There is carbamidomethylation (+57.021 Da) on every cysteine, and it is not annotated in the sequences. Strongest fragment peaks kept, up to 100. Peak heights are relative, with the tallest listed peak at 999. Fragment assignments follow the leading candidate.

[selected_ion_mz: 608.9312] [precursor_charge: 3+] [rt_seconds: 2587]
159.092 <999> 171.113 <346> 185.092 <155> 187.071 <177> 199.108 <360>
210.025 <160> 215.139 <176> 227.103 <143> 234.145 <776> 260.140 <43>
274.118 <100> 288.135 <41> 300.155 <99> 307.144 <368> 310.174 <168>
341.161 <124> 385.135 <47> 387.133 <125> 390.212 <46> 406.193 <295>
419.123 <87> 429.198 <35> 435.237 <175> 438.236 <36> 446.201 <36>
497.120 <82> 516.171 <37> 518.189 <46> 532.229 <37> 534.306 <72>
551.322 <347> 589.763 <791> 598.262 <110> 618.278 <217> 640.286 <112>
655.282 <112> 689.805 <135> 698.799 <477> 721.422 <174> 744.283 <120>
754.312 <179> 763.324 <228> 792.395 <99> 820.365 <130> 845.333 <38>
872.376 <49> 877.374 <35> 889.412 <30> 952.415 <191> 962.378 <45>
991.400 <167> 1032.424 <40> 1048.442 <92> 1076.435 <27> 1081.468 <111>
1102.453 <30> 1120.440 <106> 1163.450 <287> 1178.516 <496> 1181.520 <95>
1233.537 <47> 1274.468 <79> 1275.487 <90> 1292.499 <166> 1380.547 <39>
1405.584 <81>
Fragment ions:
234.15 y2 +SK
406.19 y4 +GD
618.28 y6 +PD
1048.44 y9 +CRN
598.26 y10^2 +F
655.28 y11^2 +N
698.80 y12^2 +S
763.32 y13^2 +E
877.37 y15^2 +DL
187.07 b2 +AD
300.16 b3 +L
429.20 b4 +E
754.31 y13-18^2
385.14 int. PDGD
Proposed sequence: ADLESNFCRNPDGDSK
Probability correct: 99%
Explained intensity: 26% | Backbone bonds with an ion: 10 of 15 | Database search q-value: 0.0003 | Protein match: Plasminogen (LOC106571394, A0A1S3MAB2) | Protein's organism: Salmo salar | Residues whose order the peaks leave open: C8-N10, P11-D12, G13-D14, S15-K16
Further peaks fit a co-eluting peptide: ATWSPTPECEEVKCK (3+, m/z 607.94): y2 307.14, y3 435.24, b4 446.20, y4 534.31, y6 792.40, y8 1081.47, y9 1178.52

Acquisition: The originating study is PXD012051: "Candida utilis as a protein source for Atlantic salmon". The sample is from Salmo salar. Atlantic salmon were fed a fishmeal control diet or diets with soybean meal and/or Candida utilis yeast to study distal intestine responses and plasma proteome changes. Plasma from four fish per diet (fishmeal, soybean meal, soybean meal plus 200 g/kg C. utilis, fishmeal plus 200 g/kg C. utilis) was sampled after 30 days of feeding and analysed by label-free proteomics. Experimental condition: material: blood plasma. The proteins were cleaved with trypsin. Instrument used: Q Exactive.